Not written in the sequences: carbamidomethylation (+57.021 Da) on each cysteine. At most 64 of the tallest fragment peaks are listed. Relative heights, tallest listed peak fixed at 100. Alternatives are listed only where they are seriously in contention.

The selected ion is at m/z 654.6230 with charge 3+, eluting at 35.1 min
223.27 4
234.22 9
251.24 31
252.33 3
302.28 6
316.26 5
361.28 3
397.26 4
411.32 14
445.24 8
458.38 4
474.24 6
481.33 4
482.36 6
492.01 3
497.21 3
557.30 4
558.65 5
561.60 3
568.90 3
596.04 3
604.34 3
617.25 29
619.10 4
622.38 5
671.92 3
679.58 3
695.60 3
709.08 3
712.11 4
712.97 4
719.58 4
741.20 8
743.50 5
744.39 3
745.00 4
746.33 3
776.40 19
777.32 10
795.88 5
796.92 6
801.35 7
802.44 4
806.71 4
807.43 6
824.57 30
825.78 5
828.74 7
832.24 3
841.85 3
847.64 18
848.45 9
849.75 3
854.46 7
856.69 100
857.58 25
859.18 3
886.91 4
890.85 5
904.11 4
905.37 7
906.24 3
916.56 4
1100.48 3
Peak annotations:
| m/z | ion |
|---|---|
| 856.69 | y14++ |
| 251.24 | b2+ |
| 617.25 | y15+++ |
| 776.40 | y13++ |
| 847.64 | y14-H2O++ |
| 411.32 | b3+ |
| 234.22 | b2-NH3+ |
| 741.20 | y12++ |
| 482.36 | b4+ |
| 807.43 | y6+ |
| 474.24 | y4+ |
| 316.26 | y2+ |
| 745.00 | b12++ |
| 904.11 | b15++ |
| 223.27 | a2+ |
Best match: LHCAGRPLSYWM[+15.9949]TGCH
ID confidence: 0.70
Lower-ranked matches: LHCAGRPLSYW[+15.9949]MTGCH (0.30)
Positional isomers that this scan does not fully resolve.
Neutral mass: 1960.847 Da

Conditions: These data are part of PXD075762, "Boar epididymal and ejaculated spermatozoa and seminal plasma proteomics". The sample was prepared from Sus scrofa domesticus. Sample details: strain: Pietrain; material: ejaculated spermatozoa; health: mature fertile; fraction: gel band 17; extract: SDS extraction, SDS-PAGE in-gel tryptic digest. The digest was prepared with trypsin. Acquisition details: instrument LTQ Orbitrap Velos, fragmentation CID. Fragment tolerance: 0.5 m/z.